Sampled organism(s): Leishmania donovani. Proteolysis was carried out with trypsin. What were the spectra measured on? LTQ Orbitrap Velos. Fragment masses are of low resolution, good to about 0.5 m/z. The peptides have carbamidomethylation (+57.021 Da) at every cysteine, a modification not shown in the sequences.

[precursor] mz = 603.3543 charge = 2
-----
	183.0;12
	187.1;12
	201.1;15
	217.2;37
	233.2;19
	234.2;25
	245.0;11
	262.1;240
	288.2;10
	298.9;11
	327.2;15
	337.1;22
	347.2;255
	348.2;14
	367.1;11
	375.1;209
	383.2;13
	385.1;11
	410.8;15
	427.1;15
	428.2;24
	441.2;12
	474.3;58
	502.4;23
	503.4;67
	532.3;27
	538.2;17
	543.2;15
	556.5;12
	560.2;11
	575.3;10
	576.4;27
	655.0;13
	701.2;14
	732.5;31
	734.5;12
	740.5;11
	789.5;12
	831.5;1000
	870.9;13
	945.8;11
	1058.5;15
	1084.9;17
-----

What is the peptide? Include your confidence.
GGFIPFIDLVK, firm

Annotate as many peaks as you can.
831.5	y7
347.2	a4
262.1	b3
375.1	b4
474.3	y4
732.5	b7
234.2	a3

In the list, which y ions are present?
y4 and y7.

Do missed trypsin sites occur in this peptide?
No site was missed.